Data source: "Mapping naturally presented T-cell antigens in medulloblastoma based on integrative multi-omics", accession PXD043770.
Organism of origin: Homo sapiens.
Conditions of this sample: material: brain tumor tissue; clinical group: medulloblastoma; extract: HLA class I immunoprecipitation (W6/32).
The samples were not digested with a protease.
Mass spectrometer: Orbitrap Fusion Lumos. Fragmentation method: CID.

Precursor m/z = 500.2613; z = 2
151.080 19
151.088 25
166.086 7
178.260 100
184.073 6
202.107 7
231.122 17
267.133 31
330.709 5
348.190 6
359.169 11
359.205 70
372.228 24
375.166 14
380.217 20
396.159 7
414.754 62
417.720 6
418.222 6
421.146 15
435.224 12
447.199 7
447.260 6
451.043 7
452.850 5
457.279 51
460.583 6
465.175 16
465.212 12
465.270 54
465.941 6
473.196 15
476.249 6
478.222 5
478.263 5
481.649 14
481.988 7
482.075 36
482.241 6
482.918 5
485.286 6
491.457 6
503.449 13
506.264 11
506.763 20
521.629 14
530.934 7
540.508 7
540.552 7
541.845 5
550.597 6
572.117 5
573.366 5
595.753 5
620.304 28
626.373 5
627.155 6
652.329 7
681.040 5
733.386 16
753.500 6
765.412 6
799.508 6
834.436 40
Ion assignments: 834.436 = b8 | 267.133 = y2 | 620.304 = b6 | 380.217 = y3 | 733.386 = b7 | 435.224 = b4 | 506.264 = b5 | 652.329 = y6 | 166.086 = y1 | 348.190 = b3 | 476.249 = y4-H2O | 765.412 = y7 | 478.263 = a5
First choice: AYLSANITF
Chance of being right: 99%
Modified residues: none
Chemical formula: C47H70N10O14
Calculated mass: 998.5073 Da
Explained intensity: 20%
Bonds covered: 7 of 8
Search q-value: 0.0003
Source protein: Coagulation factor XIII A chain (F13A1, P00488)
Position in protein: 552-560
Species: Homo sapiens
Neutral mass: 998.508 Da